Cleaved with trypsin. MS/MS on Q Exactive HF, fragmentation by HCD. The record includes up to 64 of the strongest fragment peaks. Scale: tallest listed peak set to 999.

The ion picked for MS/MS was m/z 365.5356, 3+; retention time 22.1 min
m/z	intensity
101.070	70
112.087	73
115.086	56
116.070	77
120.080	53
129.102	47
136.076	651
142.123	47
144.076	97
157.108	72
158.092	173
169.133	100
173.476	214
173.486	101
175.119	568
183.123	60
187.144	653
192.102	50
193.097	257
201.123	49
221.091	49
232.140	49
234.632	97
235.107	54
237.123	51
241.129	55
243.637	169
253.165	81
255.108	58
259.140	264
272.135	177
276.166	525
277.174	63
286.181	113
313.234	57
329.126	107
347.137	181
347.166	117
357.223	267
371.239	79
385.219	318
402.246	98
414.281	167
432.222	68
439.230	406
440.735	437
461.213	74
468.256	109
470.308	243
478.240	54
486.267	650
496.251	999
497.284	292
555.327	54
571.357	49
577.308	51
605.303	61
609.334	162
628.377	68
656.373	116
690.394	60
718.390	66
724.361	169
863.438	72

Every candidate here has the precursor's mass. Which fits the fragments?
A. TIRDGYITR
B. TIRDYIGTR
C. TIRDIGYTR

Result: C, TIRDIGYTR. Matched b and y ions stand at 9 for A, 9 for B and 11 for C.

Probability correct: 99%
Interpreted peaks: 496.251: y4, 187.144: a2, 136.076: Imm-Y, 486.267: b4, 175.119: y1, 276.166: y2, 440.735: y7++, 439.230: y3, 385.219: IRD internal, 259.140: y2-NH3, 193.097: GY-CO internal, 272.135: RD internal, 158.092: y1-NH3, 243.637: b4++, 724.361: y6, 609.334: y5, 656.373: b6, 468.256: b4-H2O, 234.632: b4-H2O++, 371.239: b3, 112.087: Imm-R-NH3, 863.438: y7-NH3, 157.108: y1-H2O, 628.377: a6, 432.222: y7-NH3++, 478.240: y4-H2O, 221.091: GY internal